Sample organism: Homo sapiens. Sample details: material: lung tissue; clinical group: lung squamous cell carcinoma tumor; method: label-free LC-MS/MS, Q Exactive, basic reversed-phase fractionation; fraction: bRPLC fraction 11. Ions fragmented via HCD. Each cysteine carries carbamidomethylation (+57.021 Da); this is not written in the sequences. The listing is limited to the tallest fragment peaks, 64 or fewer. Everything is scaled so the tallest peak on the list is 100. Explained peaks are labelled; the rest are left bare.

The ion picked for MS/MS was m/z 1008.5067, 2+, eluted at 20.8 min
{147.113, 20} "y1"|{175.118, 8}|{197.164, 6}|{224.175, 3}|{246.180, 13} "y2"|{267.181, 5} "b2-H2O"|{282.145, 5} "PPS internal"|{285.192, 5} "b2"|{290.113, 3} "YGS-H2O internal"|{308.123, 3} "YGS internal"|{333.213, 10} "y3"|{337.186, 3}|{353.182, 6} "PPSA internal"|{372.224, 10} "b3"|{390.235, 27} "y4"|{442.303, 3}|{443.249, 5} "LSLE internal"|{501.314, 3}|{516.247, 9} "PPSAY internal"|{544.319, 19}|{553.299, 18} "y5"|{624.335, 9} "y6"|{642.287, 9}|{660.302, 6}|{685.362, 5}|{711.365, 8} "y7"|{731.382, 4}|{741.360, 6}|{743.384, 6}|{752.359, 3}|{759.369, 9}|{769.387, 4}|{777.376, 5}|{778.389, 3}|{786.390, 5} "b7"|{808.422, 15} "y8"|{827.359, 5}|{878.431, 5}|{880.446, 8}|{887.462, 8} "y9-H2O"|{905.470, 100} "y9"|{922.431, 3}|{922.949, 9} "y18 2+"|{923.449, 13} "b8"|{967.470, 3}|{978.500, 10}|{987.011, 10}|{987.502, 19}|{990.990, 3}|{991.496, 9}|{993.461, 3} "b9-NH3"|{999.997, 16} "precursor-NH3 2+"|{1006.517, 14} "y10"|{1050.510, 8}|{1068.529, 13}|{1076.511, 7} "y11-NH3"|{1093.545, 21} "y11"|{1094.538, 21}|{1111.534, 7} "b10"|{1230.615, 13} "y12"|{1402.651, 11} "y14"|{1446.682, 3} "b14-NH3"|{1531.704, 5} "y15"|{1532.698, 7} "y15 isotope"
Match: [+43.0058]-KLSLEGDHSTPPSAYGSVK (99%)
Modified residues: carbamylation on the N-terminus; Monoisotopic mass: 2014.9960 Da; Error: +1.4 ppm; Backbone bonds with an ion: 17 of 18; Measured neutral mass: 2014.999 Da